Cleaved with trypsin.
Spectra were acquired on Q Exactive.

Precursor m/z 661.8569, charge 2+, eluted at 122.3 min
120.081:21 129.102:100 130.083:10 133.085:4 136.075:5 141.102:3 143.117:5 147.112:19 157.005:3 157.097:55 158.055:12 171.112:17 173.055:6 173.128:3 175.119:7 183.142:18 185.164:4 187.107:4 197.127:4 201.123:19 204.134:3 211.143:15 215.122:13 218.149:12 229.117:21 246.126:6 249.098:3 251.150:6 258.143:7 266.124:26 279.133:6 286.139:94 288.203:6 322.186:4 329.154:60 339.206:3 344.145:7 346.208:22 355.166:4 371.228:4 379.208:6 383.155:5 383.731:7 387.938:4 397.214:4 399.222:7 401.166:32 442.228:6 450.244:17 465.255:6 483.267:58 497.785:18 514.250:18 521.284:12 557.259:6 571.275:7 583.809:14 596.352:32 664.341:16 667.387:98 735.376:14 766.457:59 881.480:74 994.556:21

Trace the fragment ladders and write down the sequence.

A precursor at m/z 661.8569 with charge 2+ means a neutral mass of 1321.699 Da.

y series read C-terminus first; origin at water plus a proton (19.018):
y1 147.112: +128.094 = K
y2 218.149: +71.037 = A
y3 346.208: +128.059 = Q
y4 483.267: +137.059 = H
y5 596.352: +113.085 = L/I
y6 667.387: +71.035 = A
y7 766.457: +99.070 = V
y8 881.480: +115.023 = D
y9 994.556: +113.076 = L/I
Gap from the last y ion to MH+: 328.15 = unidentified residues

b series, read from the N-terminus, beginning at a proton (1.007):
b? 157.097: +156.090 = maybe R, or G + V; order not shown
b? 442.228: +285.131 = maybe E + R, or V + W; order not shown
b? 557.259: +115.031 = D

Given the precursor mass, the b ion at 157.097 and the y ion at 994.556 break bonds that are 172.06 apart: maybe D + G; order not shown

From these steps alone: [156.090][172.06]LDVALHQAK. Any L could be I.

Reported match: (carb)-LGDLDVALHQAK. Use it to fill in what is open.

156.090: (carb)-L, 156.090 by calculation
172.06: GD, 172.048 by calculation
Total: 1321.699 Da calculated, 1321.699 Da from the precursor.

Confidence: probable
Ion assignments:
- 147.112: y1
- 218.149: y2
- 346.208: y3
- 483.267: y4
- 596.352: y5
- 667.387: y6
- 766.457: y7
- 383.731: y7++
- 881.480: y8
- 994.556: y9
- 497.785: y9++
- 583.809: y11++
- 157.097: b1
- 442.228: b4
- 557.259: b5
- 201.123: y2-NH3
- 465.255: y4-H2O
- 129.102: a1
- 143.117: int(VA-CO)
- 171.112: int(VA)
- 173.055: int(GD)
- 229.117: int(DL)
- 251.150: int(LH)
- 266.124: int(HQ)
- 286.139: int(GDL)
- 322.186: int(ALH)
- 344.145: int(DLD)
- 379.208: int(LHQ)
- 399.222: int(LDVA)
- 401.166: int(GDLD)
- 450.244: int(ALHQ)